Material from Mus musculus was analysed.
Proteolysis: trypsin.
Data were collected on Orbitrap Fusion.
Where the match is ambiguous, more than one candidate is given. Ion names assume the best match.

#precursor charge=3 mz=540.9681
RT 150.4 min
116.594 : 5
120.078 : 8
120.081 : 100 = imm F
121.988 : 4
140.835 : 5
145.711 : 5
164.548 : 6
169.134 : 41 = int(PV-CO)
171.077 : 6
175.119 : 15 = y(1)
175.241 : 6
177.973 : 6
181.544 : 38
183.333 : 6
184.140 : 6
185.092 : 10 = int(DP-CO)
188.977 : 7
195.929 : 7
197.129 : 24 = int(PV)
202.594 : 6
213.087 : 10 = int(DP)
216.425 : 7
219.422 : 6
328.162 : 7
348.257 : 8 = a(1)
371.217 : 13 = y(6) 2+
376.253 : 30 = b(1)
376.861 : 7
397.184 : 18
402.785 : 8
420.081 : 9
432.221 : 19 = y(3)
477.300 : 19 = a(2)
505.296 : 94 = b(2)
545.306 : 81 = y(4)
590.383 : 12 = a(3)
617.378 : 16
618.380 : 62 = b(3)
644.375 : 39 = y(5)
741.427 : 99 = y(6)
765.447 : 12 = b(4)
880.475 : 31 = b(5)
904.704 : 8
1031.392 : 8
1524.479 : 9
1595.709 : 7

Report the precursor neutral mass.
1619.882 Da, which is the difference m/z − 1.00728 multiplied by 3.

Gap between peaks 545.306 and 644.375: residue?
Gap: 99.069 | Match: valine (V) | Residue mass: 99.068

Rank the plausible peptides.
* [TMTpro]-AELFDPVIQER (very high)

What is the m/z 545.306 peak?
The peak at m/z 545.306 belongs to y(4), i.e. the last 4 residues (IQER), charge 1+.

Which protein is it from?
Creatine kinase U-type, mitochondrial (Ckmt1, P30275), residues 120 to 130.

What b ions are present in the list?
b1, b2, b3, b4 and b5.